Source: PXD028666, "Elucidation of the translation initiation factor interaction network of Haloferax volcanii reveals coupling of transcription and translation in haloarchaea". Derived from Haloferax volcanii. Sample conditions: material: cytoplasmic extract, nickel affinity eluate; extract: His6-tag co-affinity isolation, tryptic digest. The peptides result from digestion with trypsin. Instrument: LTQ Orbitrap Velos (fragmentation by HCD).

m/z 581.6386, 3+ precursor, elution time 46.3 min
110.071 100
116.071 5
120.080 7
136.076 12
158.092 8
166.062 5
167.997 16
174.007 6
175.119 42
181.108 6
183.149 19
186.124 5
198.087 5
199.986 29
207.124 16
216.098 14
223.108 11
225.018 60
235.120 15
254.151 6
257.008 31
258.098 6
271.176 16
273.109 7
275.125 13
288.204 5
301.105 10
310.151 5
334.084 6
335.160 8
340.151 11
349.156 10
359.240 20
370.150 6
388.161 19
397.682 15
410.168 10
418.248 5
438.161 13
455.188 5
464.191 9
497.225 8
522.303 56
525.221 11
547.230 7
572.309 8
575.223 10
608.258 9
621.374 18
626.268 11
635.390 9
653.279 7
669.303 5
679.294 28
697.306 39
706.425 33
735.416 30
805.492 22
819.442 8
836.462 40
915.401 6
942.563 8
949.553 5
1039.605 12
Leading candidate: SYHHTAPITNVYAIR (prob. 99%)
PTMs: none
Cleavages seen: 12 of 14
Residues the ladder does not order: S1-H3
Fragment assignments:
110.071 100 imm H
116.071 5 n/a
120.080 7 n/a
136.076 12 imm Y
158.092 8 y1-NH3
166.062 5 n/a
167.997 16 n/a
174.007 6 n/a
175.119 42 y1
181.108 6 n/a
183.149 19 n/a
186.124 5 n/a
198.087 5 internal TN-H2O
199.986 29 n/a
207.124 16 n/a
216.098 14 internal TN
223.108 11 a2
225.018 60 n/a
235.120 15 n/a
254.151 6 n/a
257.008 31 n/a
258.098 6 n/a
271.176 16 y2-NH3
273.109 7 n/a
275.125 13 internal HH
288.204 5 y2
301.105 10 n/a
310.151 5 internal HTA
334.084 6 n/a
335.160 8 n/a
340.151 11 b6-H2O^2
349.156 10 b6^2
359.240 20 y3
370.150 6 b3-H2O
388.161 19 b3
397.682 15 b7^2
410.168 10 n/a
418.248 5 n/a
438.161 13 n/a
455.188 5 n/a
464.191 9 n/a
497.225 8 a4
522.303 56 y4
525.221 11 b4
547.230 7 n/a
572.309 8 n/a
575.223 10 n/a
608.258 9 b5-H2O
621.374 18 y5
626.268 11 b5
635.390 9 n/a
653.279 7 n/a
669.303 5 n/a
679.294 28 b6-H2O
697.306 39 b6
706.425 33 n/a
735.416 30 y6
805.492 22 n/a
819.442 8 y7-NH3
836.462 40 y7
915.401 6 n/a
942.563 8 n/a
949.553 5 y8
1039.605 12 n/a